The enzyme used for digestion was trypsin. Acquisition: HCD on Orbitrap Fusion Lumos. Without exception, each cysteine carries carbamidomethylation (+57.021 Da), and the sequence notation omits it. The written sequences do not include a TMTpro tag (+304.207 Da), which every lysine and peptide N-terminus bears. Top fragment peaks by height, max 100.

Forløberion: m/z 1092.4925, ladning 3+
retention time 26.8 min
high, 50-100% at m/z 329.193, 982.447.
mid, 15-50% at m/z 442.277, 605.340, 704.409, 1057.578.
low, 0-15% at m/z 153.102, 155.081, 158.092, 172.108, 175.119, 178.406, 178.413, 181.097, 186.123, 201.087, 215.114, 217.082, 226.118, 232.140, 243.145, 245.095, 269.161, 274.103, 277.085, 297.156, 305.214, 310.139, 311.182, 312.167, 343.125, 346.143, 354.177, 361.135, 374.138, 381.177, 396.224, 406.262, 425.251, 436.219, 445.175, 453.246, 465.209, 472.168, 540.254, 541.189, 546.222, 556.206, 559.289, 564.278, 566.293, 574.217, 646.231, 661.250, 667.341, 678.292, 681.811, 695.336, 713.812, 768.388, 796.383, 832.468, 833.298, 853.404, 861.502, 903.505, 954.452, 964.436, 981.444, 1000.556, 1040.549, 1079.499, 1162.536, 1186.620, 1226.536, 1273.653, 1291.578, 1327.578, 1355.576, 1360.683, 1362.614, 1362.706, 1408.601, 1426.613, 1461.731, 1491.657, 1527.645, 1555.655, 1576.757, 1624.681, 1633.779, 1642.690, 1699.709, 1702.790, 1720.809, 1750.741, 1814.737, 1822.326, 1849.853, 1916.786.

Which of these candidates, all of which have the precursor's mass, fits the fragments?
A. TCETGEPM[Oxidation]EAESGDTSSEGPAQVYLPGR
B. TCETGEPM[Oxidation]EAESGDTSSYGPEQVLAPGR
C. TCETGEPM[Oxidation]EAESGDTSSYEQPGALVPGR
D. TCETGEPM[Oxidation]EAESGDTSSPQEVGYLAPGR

A, which is TCETGEPM[Oxidation]EAESGDTSSEGPAQVYLPGR.

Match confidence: 99%
Fragment ions: 155.081 -> internal-GP | 158.092 -> y1-NH3 | 175.119 -> y1 | 201.087 -> internal-EA | 215.114 -> y2-NH3 | 217.082 -> internal-ES | 226.118 -> internal-GPA | 232.140 -> y2 | 245.095 -> internal-PM[Oxidation] | 274.103 -> internal-ESG | 277.085 -> internal-M[Oxidation]E | 297.156 -> internal-PAQ | 305.214 -> whole tag | 311.182 -> y3-H2O | 312.167 -> y3-NH3 | 329.193 -> y3 | 354.177 -> internal-GPAQ | 361.135 -> internal-SGDT | 374.138 -> internal-EPM[Oxidation] | 396.224 -> internal-PAQV | 406.262 -> b1 | 425.251 -> y4-NH3 | 442.277 -> y4 | 445.175 -> internal-PM[Oxidation]EA | 559.289 -> internal-PAQVY | 566.293 -> b2 | 574.217 -> internal-PM[Oxidation]EAE | 605.340 -> y5 | 661.250 -> internal-PM[Oxidation]EAES | 667.341 -> a3 | 695.336 -> b3 | 704.409 -> y6 | 768.388 -> a4 | 796.383 -> b4 | 832.468 -> y7 | 853.404 -> b5 | 903.505 -> y8 | 954.452 -> a6 | 964.436 -> b6-H2O | 982.447 -> b6 | 1000.556 -> y9 | 1040.549 -> y10-NH3 | 1057.578 -> y10 | 1079.499 -> b7 | 1162.536 -> b8-CH4SO | 1186.620 -> y11 | 1226.536 -> b8 | 1273.653 -> y12 | 1291.578 -> b9-CH4SO | 1327.578 -> a9 | 1355.576 -> b9 | 1360.683 -> y13 | 1362.614 -> b10-CH4SO | 1408.601 -> b10-H2O | 1426.613 -> b10 | 1461.731 -> y14 | 1491.657 -> b11-CH4SO | 1555.655 -> b11 | 1576.757 -> y15 | 1624.681 -> b12-H2O | 1633.779 -> y16 | 1642.690 -> b12 | 1699.709 -> b13 | 1702.790 -> y17-H2O | 1720.809 -> y17 | 1750.741 -> b14-CH4SO | 1814.737 -> b14 | 1849.853 -> y18